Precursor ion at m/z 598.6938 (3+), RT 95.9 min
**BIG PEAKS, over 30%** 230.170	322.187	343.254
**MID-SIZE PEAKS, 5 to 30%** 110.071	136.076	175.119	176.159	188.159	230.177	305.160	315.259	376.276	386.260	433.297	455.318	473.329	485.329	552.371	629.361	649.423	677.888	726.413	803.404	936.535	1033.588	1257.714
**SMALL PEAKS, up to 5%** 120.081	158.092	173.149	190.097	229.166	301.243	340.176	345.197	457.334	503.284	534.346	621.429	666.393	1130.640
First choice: [+229.1629]-LPPPK[+229.1629]PATPDFR, almost certain
Molecular formula: C79[13C]8H138N18[15N]2O20; Error: -0.5 ppm; Backbone bonds with an ion: 6 of 11; Observed mass: 1793.060 Da
Matched peaks: y1 175.119 | y2 322.187 | y7 803.404 | y9 1257.714 | y9^2+ 629.361 | y10^2+ 677.888 | y11^2+ 726.413 | b1 343.254 | y1-NH3 158.092 | y2-NH3 305.160 | a1 315.259 | internal PK[+229.1629] 455.318 | internal PPK[+229.1629] 552.371 | internal PPPK[+229.1629] 649.423 | imm(F) 120.081 | tag ion 230.170

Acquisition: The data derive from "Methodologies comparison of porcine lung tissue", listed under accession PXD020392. The sample derives from Sus scrofa domesticus. Recorded for this sample: material: lung tissue; tmt mix: control and hydrogen sulfide inhalation lung samples; fraction: fraction 4. Enzyme: trypsin. Recorded with HCD fragmentation (instrument: Orbitrap Fusion Lumos).